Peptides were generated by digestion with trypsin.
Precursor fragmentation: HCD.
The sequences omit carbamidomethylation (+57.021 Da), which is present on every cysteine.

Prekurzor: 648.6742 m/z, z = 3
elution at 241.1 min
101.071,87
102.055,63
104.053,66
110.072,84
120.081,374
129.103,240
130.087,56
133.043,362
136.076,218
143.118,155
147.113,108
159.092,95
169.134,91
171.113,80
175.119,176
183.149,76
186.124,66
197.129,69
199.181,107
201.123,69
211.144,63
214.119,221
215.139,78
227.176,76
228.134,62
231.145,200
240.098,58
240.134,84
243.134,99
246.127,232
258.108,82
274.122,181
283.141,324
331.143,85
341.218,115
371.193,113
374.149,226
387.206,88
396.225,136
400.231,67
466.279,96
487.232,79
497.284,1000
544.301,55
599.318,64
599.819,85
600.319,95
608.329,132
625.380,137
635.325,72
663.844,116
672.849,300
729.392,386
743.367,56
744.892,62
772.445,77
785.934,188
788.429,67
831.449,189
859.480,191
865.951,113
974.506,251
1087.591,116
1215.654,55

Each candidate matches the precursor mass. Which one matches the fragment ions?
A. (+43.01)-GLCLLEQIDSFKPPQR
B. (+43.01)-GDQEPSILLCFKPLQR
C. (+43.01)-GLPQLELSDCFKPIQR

Option A, (+43.01)-GLCLLEQIDSFKPPQR.

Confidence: 99%
Annotation:
175.119 y1
400.231 y3
497.284 y4
625.380 y5
772.445 y6
859.480 y7
974.506 y8
1087.591 y9
544.301 y9++
1215.654 y10
608.329 y10++
672.849 y11++
729.392 y12++
785.934 y13++
865.951 y14++
214.119 b2
374.149 b3
487.232 b4
600.319 b5
599.318 y10-H2O++
599.819 y10-NH3++
663.844 y11-H2O++
186.124 a2
199.181 internal LL-CO
215.139 internal LE-CO
227.176 internal LL
240.098 internal EQ-H2O
243.134 internal LE
246.127 internal LC-CO
258.108 internal EQ
274.122 internal LC
371.193 internal LEQ
387.206 internal LCL
101.071 Imm-Q
102.055 Imm-E
120.081 Imm-F
133.043 Imm-C(cam)